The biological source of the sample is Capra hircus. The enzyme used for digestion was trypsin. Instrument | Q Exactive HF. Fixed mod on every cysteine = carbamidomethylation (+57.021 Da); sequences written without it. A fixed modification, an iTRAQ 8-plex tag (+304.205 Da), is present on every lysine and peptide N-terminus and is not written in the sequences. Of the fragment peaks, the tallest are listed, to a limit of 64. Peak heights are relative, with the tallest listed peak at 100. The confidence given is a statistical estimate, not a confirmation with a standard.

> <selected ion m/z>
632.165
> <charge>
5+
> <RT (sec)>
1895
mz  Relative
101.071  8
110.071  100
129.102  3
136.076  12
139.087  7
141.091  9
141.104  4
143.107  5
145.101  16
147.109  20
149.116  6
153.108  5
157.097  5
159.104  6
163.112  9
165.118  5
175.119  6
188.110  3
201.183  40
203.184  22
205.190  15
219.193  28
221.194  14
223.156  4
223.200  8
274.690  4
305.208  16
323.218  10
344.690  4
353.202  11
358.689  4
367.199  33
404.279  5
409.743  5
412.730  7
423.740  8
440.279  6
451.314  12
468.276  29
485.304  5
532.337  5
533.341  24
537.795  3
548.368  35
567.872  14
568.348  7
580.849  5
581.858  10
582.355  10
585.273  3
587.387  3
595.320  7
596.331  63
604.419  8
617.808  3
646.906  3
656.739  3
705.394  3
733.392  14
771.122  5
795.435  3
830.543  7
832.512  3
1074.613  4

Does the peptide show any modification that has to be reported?
No, there is none to report.

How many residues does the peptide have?
A total of 17 residues.

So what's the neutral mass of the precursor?
The neutral mass is 3155.789 Da, from (m/z − 1.00728) × 5.

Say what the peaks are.
imm. Q = 101.071, imm. H = 110.071, imm. Y = 136.076, y2^2+ = 274.690, whole tag = 305.208, b3-NH3^2+ = 358.689, b3^2+ = 367.199, b4^2+ = 423.740, a1 = 440.279, y1 = 451.314, b1 = 468.276, b6^2+ = 537.795, y2 = 548.368, y5^2+ = 567.872, a2 = 568.348, b7^2+ = 595.320, b2 = 596.331, y7^2+ = 646.906, y10^3+ = 656.739, a3 = 705.394, b3 = 733.392, y13^3+ = 771.122

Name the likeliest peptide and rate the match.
{"YQHLLDDNKEGTPGKPK": "secure"}

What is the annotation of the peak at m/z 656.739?
The signal at m/z 656.739 corresponds to y10^3+, namely the last 10 residues (NKEGTPGKPK), charge 3+.

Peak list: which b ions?
b1, b2, b3, b4, b6 and b7.